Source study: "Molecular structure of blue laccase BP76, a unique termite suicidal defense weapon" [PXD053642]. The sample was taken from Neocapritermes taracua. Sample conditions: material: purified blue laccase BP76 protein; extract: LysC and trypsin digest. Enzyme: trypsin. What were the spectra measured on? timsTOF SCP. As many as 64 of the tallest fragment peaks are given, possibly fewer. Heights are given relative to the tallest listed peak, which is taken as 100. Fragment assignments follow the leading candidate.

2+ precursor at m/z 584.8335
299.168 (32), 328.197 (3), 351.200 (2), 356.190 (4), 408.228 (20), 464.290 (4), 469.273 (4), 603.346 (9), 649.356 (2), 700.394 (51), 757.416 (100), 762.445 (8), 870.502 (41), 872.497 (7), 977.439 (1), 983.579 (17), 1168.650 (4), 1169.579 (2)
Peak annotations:
y5 603.346
y6 +P 700.394
y7 +G 757.416
y8 +I 870.502
y9 +L 983.579
b3 +GQL 299.168
b5 +IG 469.273
b8 +PPV 762.445
internal-GPPV 351.200
Candidate sequences: {"GQLIGPPVPYK": "firm, 99%"}
Chemical formula: C56H89N13O14
Matched intensity: 85%
Bond coverage: 6 of 10
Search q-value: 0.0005
Protein: Laccase BP76 (A0A0S3AND7)
Observed mass: 1167.652 Da
Termini: one end was not made by the enzyme
Order not fixed by the main ion series: G1-Q2, P7-V8, P9-K11